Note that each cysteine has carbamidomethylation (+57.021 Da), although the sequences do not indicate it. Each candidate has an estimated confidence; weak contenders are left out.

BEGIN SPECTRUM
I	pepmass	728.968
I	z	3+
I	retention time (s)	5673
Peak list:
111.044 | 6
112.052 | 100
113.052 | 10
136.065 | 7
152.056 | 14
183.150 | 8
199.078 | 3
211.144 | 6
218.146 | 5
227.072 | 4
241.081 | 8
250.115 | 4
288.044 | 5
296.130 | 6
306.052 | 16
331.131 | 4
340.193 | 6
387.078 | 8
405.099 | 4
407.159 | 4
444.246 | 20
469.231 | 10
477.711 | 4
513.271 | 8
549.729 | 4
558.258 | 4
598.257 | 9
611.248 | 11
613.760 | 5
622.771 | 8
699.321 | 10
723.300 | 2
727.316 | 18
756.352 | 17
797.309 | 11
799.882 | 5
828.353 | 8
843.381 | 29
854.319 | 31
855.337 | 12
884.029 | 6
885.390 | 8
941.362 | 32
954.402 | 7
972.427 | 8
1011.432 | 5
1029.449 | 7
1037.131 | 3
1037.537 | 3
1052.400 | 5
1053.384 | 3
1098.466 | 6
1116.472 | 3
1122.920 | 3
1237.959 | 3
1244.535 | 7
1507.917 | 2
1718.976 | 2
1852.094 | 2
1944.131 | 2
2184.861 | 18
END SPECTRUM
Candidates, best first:
1) PIEEEETGSGSQSGGES(ph)PEAK (99%)
Monoisotopic mass: 2183.8743 Da
Intensity explained: 50%
Bonds covered: 15 of 20
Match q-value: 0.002
Neutral mass: 2183.882 Da
Assignments:
mz,ion
218.146,y2
444.246,y4
611.248,y5
797.309,y7
854.319,y8
941.362,y9
211.144,b2
340.193,b3
469.231,b4
727.316,b6
828.353,b7
885.390,b8
972.427,b9
1029.449,b10
1116.472,b11
1244.535,b12
513.271,y5-H3PO4
699.321,y7-H3PO4
756.352,y8-H3PO4
843.381,y9-H3PO4
1052.400,y10-NH3
558.258,y12-H3PO4^2
954.402,b9-H2O
1011.432,b10-H2O
1098.466,b11-H2O
183.150,a2
723.300,parent-NH3^3

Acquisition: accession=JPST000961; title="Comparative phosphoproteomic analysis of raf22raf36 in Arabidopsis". Biological source: Arabidopsis thaliana. The enzyme used for digestion was trypsin. The spectra were recorded on TripleTOF 5600.